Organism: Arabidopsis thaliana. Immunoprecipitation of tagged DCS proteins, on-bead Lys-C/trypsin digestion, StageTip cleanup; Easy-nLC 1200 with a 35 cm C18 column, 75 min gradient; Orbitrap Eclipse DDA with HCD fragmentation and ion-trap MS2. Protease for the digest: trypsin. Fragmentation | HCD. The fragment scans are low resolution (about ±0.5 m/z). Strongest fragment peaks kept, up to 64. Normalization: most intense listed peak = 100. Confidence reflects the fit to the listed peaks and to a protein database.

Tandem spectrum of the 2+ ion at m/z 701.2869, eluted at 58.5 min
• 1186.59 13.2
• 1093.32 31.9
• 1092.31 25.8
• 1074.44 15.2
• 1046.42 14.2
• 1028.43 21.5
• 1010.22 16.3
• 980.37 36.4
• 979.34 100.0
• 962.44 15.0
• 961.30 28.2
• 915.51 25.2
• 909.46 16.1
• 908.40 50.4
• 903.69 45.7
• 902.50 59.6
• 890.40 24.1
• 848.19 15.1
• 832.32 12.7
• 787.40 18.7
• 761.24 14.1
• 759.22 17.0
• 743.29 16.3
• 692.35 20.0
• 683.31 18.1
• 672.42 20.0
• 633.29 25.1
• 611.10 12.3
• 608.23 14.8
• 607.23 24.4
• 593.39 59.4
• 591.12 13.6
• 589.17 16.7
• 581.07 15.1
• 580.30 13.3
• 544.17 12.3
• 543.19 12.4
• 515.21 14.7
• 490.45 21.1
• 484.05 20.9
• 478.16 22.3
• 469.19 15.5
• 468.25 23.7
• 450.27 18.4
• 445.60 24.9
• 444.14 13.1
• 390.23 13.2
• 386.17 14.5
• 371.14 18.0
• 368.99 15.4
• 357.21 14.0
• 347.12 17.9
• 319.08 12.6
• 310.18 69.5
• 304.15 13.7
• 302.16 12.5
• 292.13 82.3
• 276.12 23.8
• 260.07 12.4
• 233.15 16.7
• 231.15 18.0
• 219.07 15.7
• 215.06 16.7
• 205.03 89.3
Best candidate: AM(ox)GAMEEGDAIFGS
Conf.: likely, 70%
Competing matches: AMGAM(ox)EEGDAIFGS, unlikely, 30%
Positional isomers that this scan does not fully resolve.
Annotated peaks, assuming the first: y3 310.18, b2 219.07, b3 276.12, b4 347.12, b5 478.16, b6 607.23, b9 908.40, b10 979.34, b11 1092.31, y3-H2O 292.13, b6-H2O 589.17, b9-H2O 890.40, b10-H2O 961.30, b11-H2O 1074.44, a4 319.08, a5 450.27, parent-H2O++ 692.35, b9 13C 909.46, b10-H2O 13C 962.44, b10 13C 980.37